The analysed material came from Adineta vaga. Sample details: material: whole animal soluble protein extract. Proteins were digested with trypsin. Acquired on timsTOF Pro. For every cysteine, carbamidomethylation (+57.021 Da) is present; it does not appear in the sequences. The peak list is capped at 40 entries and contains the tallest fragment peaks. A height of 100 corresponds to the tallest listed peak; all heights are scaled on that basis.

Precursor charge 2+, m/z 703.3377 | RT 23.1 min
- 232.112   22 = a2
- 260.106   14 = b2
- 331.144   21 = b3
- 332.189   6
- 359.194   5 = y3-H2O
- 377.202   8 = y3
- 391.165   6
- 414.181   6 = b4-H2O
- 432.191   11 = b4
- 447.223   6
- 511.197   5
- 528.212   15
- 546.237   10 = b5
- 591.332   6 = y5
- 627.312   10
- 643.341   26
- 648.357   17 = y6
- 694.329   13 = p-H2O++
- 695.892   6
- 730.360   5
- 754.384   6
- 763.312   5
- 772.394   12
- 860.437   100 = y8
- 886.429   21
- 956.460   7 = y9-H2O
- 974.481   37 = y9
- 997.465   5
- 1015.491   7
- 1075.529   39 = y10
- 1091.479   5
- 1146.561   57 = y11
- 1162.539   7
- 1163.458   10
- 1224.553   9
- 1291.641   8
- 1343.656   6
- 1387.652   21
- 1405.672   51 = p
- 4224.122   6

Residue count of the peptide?
A total of 13 residues.

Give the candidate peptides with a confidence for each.
- CVATNPDGTIETK (confident, 99%)

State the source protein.
Ig-like domain-containing protein (EDS130_LOCUS40038, A0A815Q749, Adineta ricciae), residues 3820 to 3832 (other genes whose proteins hold it: 12).

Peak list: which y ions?
y3, y5, y6, y8, y9, y10 and y11.